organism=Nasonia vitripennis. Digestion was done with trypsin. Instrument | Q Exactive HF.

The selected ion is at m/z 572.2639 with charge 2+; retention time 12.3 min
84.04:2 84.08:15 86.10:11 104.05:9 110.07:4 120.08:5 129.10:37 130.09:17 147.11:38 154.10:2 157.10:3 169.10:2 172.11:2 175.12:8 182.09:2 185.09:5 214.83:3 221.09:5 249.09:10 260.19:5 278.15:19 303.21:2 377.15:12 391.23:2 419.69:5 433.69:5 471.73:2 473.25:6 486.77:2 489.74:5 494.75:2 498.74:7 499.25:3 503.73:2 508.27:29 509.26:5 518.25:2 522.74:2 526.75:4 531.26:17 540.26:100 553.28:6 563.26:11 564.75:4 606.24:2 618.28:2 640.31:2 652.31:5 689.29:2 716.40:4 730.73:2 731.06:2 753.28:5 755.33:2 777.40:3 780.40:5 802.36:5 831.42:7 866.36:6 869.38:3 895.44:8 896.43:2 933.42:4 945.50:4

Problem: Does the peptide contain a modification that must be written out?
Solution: Yes. Modification(s): oxidation on M1 and oxidation on M6.

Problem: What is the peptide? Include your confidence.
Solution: M[Oxidation]TDKNM[Oxidation]LMK (99%)

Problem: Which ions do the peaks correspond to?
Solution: 147.11 (y1+); 278.15 (y2+); 391.23 (y3+); 652.31 (y5+); 780.40 (y6+); 895.44 (y7+); 498.74 (y8++); 249.09 (b2+); 606.24 (b5+); 753.28 (b6+); 377.15 (b6++); 866.36 (b7+); 433.69 (b7++); 129.10 (y1-H2O+); 130.09 (y1-NH3+); 489.74 (y8-H2O++); 185.09 (b2-CH4SO+); 689.29 (b6-CH4SO+); 221.09 (a2+); 540.26 (parent-CH4SO++); 563.26 (parent-H2O++); 84.08 (imm K-NH3); 86.10 (imm L/I); 104.05 (imm M)

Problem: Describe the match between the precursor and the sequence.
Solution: Calc. m/z 572.2640, error -0.1 ppm.

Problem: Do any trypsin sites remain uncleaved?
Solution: Yes, 1; the enzyme did not cut after K4.